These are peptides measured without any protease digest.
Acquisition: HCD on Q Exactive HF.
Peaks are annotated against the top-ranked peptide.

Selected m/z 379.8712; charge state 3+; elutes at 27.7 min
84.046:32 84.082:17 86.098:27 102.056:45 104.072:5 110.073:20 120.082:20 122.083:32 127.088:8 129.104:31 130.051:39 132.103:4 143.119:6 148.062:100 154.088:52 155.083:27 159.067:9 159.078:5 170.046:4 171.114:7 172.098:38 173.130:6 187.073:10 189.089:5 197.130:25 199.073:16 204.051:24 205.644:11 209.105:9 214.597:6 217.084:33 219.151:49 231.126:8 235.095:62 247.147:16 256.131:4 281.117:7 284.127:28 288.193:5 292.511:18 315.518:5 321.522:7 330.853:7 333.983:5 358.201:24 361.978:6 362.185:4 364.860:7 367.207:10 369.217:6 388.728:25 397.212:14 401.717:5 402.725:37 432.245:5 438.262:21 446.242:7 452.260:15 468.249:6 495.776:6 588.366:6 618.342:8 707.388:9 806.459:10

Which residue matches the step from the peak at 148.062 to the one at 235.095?
Subtraction gives 87.033, which matches the residue mass of serine (S) (87.032).

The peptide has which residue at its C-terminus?
Residue: glutamate (E).

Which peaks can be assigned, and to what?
[(148.062, "y1"), (235.095, "y2"), (102.056, "imm E"), (130.051, "y1-H2O"), (402.725, "b8++"), (217.084, "y2-H2O"), (84.046, "imm E-H2O"), (284.127, "b3"), (155.083, "b2"), (86.098, "imm L/I"), (358.201, "b7-H2O++"), (110.073, "imm H"), (84.082, "imm K-NH3"), (452.260, "b9++"), (397.212, "b4"), (367.207, "b7++"), (187.073, "internal GE"), (209.105, "internal HA"), (127.088, "a2"), (171.114, "internal AV"), (468.249, "b5"), (369.217, "a4"), (143.119, "internal AV-CO"), (495.776, "b10++"), (159.078, "internal GE-CO"), (256.131, "a3")]

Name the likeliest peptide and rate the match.
PGELAKHAVSE
Probability: 99%
Other candidates: none

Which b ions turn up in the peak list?
b2, b3, b4, b5, b7, b8, b9 and b10.

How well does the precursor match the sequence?
+8.1 ppm, based on a calculated m/z of 379.8681.